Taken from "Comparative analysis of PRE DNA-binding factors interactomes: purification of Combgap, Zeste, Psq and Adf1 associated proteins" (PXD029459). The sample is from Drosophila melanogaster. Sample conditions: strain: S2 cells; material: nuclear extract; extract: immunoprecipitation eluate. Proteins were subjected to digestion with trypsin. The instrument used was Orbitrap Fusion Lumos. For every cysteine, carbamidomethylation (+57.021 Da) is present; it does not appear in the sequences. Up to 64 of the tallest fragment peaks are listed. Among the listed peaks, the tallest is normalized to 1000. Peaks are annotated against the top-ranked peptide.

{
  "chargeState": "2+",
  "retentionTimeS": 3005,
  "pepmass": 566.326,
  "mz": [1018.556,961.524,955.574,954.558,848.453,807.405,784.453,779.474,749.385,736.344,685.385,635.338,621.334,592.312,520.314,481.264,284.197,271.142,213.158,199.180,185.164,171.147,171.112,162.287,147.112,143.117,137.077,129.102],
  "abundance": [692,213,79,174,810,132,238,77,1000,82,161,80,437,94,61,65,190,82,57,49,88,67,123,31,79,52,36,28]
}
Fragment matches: 749.39 -> y6, 848.45 -> y7, 1018.56 -> y9, 784.45 -> y7-CH4SO, 961.52 -> y8, 284.20 -> b3, 954.56 -> y9-CH4SO, 685.39 -> y6-CH4SO, 171.11 -> b2, 185.16 -> internal-LV-CO, 635.34 -> y5, 147.11 -> y1, 481.26 -> y8^2+, 520.31 -> y4, 213.16 -> internal-LV, 143.12 -> a2, 129.10 -> y1-H2O
Best match: LGLVNDM(ox)LLK
Posterior probability: 99%
Modifications: oxidation on M7
Explained intensity: 78%
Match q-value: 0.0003
Order not fixed by the main ion series: M7-L9